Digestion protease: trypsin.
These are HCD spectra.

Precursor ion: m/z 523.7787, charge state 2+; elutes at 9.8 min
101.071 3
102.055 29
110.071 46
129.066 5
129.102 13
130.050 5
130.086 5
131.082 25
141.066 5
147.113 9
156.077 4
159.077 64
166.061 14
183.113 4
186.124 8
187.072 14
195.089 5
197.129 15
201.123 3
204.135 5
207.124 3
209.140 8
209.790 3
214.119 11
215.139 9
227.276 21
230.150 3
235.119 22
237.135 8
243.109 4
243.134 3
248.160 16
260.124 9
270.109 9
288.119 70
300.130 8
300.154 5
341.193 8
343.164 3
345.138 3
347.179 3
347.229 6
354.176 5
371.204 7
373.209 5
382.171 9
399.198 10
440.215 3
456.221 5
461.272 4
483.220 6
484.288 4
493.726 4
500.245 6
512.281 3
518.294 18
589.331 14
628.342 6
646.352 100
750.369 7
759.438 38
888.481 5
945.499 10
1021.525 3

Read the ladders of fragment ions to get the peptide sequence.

Precursor: m/z 523.7787; charge: 2+; neutral mass: 1045.543 Da.

Series: y; read from: C-terminus; start: water plus a proton (19.018):
y1 147.113: +128.095 = K
y2 248.160: +101.047 = T
y3 347.229: +99.069 = V
y4 461.272: +114.043 = N
y5 518.294: +57.022 = G
y6 589.331: +71.037 = A
y7 646.352: +57.021 = G
y8 759.438: +113.086 = L/I
y9 888.481: +129.043 = E
y10 945.499: +57.018 = G
Between the last y ion and the whole peptide (MH+): 101.05 = T

The b series goes from the N-terminus, and its starting value is a proton (1.007):
b2 159.077: +158.070 = possibly A + S, or G + T (order not shown)
b3 288.119: +129.042 = E

matched_peptide = TGEIGAGNVTK; calculated_mass = 1045.540 Da. The steps do not tell L from I, so the letters chosen there are not shown by the ladders.

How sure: almost certain
Annotated peaks:
mz,ion
101.071,GA-CO internal
102.055,imm(E)
129.066,GA internal
129.102,y1-H2O
130.086,y1-NH3
131.082,a2
141.066,b2-H2O
147.113,y1
159.077,b2
183.113,VT-H2O internal
186.124,NV-CO internal
187.072,GE internal
201.123,VT internal
214.119,NV internal
215.139,EI-CO internal
230.150,y2-H2O
243.109,AGN internal
243.134,EI internal
248.160,y2
260.124,a3
270.109,b3-H2O
288.119,b3
300.130,GAGN internal
300.154,GEI internal
347.229,y3
440.215,b5-H2O
461.272,y4
518.294,y5
589.331,y6
628.342,y7-H2O
646.352,y7
759.438,y8
888.481,y9
945.499,y10